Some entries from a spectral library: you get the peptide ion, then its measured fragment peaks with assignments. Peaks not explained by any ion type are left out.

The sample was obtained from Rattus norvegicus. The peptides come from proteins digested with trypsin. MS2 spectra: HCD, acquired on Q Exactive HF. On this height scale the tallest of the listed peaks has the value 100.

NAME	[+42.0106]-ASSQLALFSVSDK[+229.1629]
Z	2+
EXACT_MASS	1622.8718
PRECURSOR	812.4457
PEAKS
201.088:20.4 "b(2)"
230.171:55.8 "tag ion"
270.109:31.1 "b(3)-H2O"
288.118:19.4 "b(3)"
376.277:77.4 "y(1)"
398.165:30.3 "b(4)-H2O"
416.177:82.6 "b(4)"
491.306:27.0 "y(2)"
529.263:100.0 "b(5)"
578.337:96.3 "y(3)"
600.299:82.0 "b(6)"
677.405:34.3 "y(4)"
764.438:92.5 "y(5)"
911.505:79.9 "y(6)"
1024.588:34.8 "y(7)"
1095.622:28.7 "y(8)"
Match probability: 0.99